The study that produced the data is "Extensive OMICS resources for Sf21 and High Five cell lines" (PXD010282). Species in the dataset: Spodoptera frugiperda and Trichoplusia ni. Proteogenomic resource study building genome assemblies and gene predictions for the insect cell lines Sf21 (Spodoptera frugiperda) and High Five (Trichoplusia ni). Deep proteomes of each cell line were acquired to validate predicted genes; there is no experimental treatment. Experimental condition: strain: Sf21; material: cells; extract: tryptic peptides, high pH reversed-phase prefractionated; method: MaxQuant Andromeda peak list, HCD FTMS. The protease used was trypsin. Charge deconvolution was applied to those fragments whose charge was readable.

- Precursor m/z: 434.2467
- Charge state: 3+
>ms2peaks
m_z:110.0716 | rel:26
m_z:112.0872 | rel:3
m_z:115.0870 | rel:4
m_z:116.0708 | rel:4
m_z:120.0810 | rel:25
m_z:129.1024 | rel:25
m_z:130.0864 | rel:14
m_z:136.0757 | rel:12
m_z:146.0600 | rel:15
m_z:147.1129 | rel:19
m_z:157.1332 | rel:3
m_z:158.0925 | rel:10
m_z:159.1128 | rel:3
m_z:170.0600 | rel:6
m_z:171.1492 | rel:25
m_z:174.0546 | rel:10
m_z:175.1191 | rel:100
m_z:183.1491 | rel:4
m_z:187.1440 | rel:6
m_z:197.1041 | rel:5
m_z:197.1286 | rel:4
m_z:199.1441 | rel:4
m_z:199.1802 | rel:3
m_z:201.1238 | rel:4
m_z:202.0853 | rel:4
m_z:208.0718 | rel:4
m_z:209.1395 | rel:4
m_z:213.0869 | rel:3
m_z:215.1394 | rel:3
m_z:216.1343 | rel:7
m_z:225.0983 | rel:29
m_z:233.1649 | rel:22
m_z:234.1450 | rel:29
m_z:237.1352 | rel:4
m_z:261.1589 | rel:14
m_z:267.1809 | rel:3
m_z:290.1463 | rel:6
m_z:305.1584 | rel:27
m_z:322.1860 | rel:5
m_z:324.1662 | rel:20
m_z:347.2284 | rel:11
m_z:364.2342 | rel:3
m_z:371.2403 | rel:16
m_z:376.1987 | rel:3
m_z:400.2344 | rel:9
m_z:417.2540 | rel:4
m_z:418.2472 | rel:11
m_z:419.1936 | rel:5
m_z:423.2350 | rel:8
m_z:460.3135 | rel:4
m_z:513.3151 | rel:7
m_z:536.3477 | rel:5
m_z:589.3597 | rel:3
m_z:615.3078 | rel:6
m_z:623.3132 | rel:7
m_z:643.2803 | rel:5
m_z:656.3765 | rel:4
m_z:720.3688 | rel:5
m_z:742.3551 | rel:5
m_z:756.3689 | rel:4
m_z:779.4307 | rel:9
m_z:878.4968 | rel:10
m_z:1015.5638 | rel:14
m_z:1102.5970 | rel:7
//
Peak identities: y1 +K = 147.1129 | y2 +S = 234.1450 | y3 +I = 347.2284 | y4 +I = 460.3135 | y5 +E = 589.3597 | y6 +W[+3.9949] = 779.4307 | y7 +V = 878.4968 | y8 +H = 1015.5638 | y9 +S = 1102.5970 | b2 +VV = 199.1441 | b4 +SH = 423.2350 | y1-H2O = 129.1024 | y1-NH3 = 130.0864 | y2-H2O = 216.1343 | a2 = 171.1492 | int VSH = 324.1662 | int VW[+3.9949]E = 419.1936 | immonium H = 110.0716
Proposed peptides:
  VVSHVW[+3.9949]EIISK (strong)
Chemical formula: C60H97N15O17 | Calculated mass: 1299.7187 Da | Explained intensity: 35% | Bonds covered: 9 of 10